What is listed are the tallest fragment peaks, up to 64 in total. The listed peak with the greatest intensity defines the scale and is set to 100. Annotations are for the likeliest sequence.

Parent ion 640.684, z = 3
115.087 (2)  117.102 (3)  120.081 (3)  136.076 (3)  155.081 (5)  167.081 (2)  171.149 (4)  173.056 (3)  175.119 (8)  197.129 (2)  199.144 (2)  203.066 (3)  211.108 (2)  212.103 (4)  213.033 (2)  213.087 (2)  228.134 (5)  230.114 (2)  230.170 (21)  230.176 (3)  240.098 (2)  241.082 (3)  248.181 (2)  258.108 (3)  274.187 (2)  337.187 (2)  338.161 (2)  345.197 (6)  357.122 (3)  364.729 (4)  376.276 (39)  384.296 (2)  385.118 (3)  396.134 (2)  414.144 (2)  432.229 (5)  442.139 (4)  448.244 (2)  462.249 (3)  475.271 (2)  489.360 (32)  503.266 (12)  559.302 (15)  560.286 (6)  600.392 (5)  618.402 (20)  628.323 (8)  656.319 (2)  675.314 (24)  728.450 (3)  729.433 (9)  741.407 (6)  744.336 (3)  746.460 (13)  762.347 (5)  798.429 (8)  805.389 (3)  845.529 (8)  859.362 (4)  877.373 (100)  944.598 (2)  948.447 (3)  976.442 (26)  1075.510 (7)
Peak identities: 171.15 -> int VV-CO | 173.06 -> int GD | 199.14 -> int VV | 203.07 -> int DS | 228.13 -> int VQ | 230.11 -> int QE-CO | 230.17 -> cleaved tag | 240.10 -> int QE-H2O | 258.11 -> int QE | 345.20 -> b1 | 364.73 -> y4-H2O 2+ | 376.28 -> y1 | 432.23 -> b2 | 475.27 -> a3 | 489.36 -> y2 | 503.27 -> b3 | 560.29 -> b4 | 600.39 -> y3-H2O | 618.40 -> y3 | 675.31 -> b5 | 728.45 -> y4-H2O | 729.43 -> y4-NH3 | 744.34 -> b6-H2O | 746.46 -> y4 | 762.35 -> b6 | 845.53 -> y5 | 859.36 -> b7-H2O | 877.37 -> b7 | 944.60 -> y6 | 948.45 -> a8 | 976.44 -> b8 | 1075.51 -> b9
Matches:
1. (tmt)-DSAGDSDVVVQELK(tmt) - confident, 99%
Mods: a TMT 6/10/11-plex tag on the N-terminus and a TMT 6/10/11-plex tag on K14 | Formula: C76[13C]8H140N18[15N]2O30 | Backbone bonds with an ion: 13 of 13 | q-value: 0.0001 | Protein match: Acetyl-coenzyme A synthetase 2-like, mitochondrial (ACSS1, Q9NUB1) | Position in protein: 600-613 | Precursor neutral mass: 1919.030 Da | Residues the ladder does not order: none

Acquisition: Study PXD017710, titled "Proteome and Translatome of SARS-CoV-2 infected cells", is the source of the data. The sample derives from Homo sapiens. Experimental condition: run type: fraction series; material: cells; fraction: 1. Digestion was done with trypsin. Fragmentation: HCD; instrument: Q Exactive HF.